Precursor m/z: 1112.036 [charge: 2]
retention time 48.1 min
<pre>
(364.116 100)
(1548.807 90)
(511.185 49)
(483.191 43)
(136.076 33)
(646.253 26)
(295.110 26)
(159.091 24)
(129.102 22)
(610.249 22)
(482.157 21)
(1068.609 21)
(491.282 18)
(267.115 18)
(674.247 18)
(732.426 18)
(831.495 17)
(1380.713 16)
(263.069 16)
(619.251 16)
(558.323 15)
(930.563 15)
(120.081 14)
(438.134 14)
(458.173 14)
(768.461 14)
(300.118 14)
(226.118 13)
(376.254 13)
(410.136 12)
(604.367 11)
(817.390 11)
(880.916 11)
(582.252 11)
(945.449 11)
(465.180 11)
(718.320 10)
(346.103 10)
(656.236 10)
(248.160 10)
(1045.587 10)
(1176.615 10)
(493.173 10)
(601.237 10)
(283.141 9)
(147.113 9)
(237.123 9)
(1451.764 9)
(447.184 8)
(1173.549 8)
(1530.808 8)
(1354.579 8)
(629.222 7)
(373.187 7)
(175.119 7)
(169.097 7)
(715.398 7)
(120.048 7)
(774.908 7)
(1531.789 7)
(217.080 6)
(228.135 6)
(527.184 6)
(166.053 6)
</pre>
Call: TDM(+15.99)FYPAGFMDVVQIDKTK as its M+1 isotope
Certainty: 0.99
Modified residues: oxidation on M3 | Theoretical neutral mass: 2221.0435 Da | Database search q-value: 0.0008 | Protein match: 40S ribosomal protein S4 (PCOR1329_LOCUS21485, A0ABN9RRE6) | Residues: 78-96 | Order not shown by the fragments: T1-D2, G8-F9
Fragment assignments:
<pre>
(364.116 100) b3
(1548.807 90) y14
(511.185 49) b4
(483.191 43) a4
(136.076 33) immonium Y
(646.253 26) a5
(295.110 26) int. M(+15.99)F
(159.091 24) unassigned
(129.102 22) y1-H2O
(610.249 22) b5-CH4SO
(482.157 21) unassigned
(1068.609 21) unassigned
(491.282 18) y4
(267.115 18) int. M(+15.99)F-CO
(674.247 18) b5
(732.426 18) y6
(831.495 17) y7
(1380.713 16) y12
(263.069 16) int. DM(+15.99)
(619.251 16) int. PAGFMD
(558.323 15) unassigned
(930.563 15) y8
(120.081 14) immonium F
(438.134 14) unassigned
(458.173 14) int. M(+15.99)FY
(768.461 14) unassigned
(300.118 14) b3-CH4SO
(226.118 13) int. PAG
(376.254 13) y3
(410.136 12) int. DM(+15.99)F
(604.367 11) y5
(817.390 11) unassigned
(880.916 11) unassigned
(582.252 11) unassigned
(945.449 11) unassigned
(465.180 11) unassigned
(718.320 10) unassigned
(346.103 10) b3-H2O
(656.236 10) b5-H2O
(248.160 10) y2
(1045.587 10) y9
(1176.615 10) y10
(493.173 10) b4-H2O
(601.237 10) unassigned
(283.141 9) unassigned
(147.113 9) y1
(237.123 9) unassigned
(1451.764 9) y13
(447.184 8) b4-CH4SO
(1173.549 8) unassigned
(1530.808 8) y14-H2O
(1354.579 8) unassigned
(629.222 7) unassigned
(373.187 7) int. PAGF
(175.119 7) unassigned
(169.097 7) int. PA
(715.398 7) y6-NH3
(120.048 7) unassigned
(774.908 7) y14++
(1531.789 7) y14-NH3
(217.080 6) b2
(228.135 6) int. VQ
(527.184 6) unassigned
(166.053 6) unassigned
</pre>

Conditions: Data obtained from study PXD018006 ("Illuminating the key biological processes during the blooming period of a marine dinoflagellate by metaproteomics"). Source species: Prorocentrum donghaiense. Enzyme used for proteolysis: trypsin. Acquired on Q Exactive HF with HCD.